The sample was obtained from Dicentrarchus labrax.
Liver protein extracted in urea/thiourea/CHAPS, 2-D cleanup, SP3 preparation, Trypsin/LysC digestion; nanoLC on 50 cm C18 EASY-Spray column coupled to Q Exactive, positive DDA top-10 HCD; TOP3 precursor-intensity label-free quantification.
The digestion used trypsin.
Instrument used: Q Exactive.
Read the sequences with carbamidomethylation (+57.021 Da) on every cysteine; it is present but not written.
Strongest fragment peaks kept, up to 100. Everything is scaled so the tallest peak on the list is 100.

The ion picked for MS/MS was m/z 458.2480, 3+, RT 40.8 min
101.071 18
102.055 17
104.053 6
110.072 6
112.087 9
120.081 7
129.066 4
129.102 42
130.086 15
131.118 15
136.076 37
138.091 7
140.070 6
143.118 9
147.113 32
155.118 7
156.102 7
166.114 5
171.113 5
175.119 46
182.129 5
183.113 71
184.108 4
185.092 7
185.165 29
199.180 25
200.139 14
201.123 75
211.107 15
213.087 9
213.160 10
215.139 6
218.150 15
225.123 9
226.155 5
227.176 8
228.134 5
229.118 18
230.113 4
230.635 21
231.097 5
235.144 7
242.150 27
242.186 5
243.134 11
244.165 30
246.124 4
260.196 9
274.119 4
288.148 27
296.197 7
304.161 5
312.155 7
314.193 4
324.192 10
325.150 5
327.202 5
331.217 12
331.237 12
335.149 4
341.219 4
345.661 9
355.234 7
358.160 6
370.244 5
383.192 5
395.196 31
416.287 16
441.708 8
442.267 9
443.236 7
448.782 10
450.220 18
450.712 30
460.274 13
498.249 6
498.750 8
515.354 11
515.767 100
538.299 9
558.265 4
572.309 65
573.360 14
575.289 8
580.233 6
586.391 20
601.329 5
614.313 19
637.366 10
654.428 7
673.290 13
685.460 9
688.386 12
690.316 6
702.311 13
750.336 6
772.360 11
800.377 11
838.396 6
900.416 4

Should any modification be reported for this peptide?
No, nothing to report.

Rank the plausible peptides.
  KLQEDADLELAK (0.99)

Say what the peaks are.
147.113 → y1 +K
218.150 → y2 +A
331.237 → y3 +L
460.274 → y4 +E
573.360 → y5 +L
688.386 → y6 +D
242.186 → b2 +KL
370.244 → b3 +Q
614.313 → b5 +ED
800.377 → b7 +AD
129.102 → y1-18
130.086 → y1-17
200.139 → y2-18
201.123 → y2-17
442.267 → y4-18
101.071 → imm(Q)
102.055 → imm(E)

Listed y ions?
y1, y2, y3, y4, y5 and y6.

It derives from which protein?
Eukaryotic translation initiation factor 3 subunit J (EIF3J, A0A8C4HWV0), residues 112 to 123.

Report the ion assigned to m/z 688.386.
m/z 688.386 is labelled y6, which refers to the last 6 residues (DLELAK), charge 1+.